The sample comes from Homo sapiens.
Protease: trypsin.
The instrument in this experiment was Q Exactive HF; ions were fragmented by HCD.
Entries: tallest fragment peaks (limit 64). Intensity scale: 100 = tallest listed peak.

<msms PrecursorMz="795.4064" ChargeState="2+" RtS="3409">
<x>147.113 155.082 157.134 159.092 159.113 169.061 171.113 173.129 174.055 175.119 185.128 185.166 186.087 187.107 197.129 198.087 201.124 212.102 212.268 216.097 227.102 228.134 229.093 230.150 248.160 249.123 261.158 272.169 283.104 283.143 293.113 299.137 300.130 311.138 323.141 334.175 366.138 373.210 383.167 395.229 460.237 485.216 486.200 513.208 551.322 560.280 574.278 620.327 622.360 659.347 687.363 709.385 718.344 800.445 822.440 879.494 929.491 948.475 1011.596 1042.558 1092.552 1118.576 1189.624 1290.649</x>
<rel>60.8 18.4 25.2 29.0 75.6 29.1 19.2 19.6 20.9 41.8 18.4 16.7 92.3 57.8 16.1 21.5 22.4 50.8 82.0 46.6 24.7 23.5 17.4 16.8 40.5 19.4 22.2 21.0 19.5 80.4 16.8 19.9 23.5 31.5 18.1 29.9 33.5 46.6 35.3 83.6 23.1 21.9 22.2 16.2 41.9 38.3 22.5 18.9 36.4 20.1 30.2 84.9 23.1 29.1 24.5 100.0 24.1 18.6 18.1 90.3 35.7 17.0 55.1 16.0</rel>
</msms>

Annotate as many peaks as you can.
147.113 = y1 +K | 248.160 = y2 +T | 395.229 = y3 +F | 551.322 = y5 +GV | 622.360 = y6 +A | 709.385 = y7 +S | 879.494 = y9 +GL | 1042.558 = y10 +Y | 1189.624 = y11 +F | 186.087 = b2 +AN | 300.130 = b3 +N | 230.150 = y2-H2O | 169.061 = b2-NH3 | 283.104 = b3-NH3 | 383.167 = b4-H2O | 198.087 = internal-SAG-H2O | 216.097 = internal-SAG | 228.134 = internal-AGV | 334.175 = internal-YGL

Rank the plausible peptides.
ANNTFYGLSAGVFTK
ID confidence: probable